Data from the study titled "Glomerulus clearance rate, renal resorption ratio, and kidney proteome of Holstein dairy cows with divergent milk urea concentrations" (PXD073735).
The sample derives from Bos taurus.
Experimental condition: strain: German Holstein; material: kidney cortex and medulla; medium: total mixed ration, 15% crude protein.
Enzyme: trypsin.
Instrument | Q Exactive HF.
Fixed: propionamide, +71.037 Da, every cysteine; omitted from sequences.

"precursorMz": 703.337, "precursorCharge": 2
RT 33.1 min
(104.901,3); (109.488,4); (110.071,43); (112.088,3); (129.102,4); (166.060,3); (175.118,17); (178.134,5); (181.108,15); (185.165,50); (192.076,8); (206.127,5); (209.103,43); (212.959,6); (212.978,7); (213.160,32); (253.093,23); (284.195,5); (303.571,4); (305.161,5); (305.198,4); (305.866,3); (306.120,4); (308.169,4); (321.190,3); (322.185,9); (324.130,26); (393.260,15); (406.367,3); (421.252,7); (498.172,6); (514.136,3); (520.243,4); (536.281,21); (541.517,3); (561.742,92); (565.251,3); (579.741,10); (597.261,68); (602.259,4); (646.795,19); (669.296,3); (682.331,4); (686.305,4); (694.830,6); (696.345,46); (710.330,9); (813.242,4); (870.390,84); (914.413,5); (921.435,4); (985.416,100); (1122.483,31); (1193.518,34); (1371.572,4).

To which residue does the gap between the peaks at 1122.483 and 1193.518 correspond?
With a residue mass of 71.037, alanine (A) matches the gap of 71.035.

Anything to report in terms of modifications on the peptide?
No, none.

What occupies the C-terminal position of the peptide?
R, that is, arginine.

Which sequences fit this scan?
* LVAHDCPNYFR, 99%

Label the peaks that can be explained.
imm(H) = 110.07, imm(R-NH3) = 112.09, y1 = 175.12, internal AH-CO = 181.11, a2 = 185.17, internal AH = 209.10, b2 = 213.16, internal HD = 253.09, b3 = 284.20, y2-NH3 = 305.16, internal VAH = 308.17, y2 = 322.19, internal AHD = 324.13, a4 = 393.26, b4 = 421.25, internal AHDC = 498.17, b5 = 536.28, y8²⁺ = 561.74, y9²⁺ = 597.26, y10²⁺ = 646.80, a6 = 682.33, prec-NH3²⁺ = 694.83, y5 = 696.35, b6 = 710.33, y6 = 870.39, y7 = 985.42, y8 = 1122.48, y9 = 1193.52

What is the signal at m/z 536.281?
The m/z 536.281 peak is b5, meaning the first 5 residues (LVAHD), charge 1+.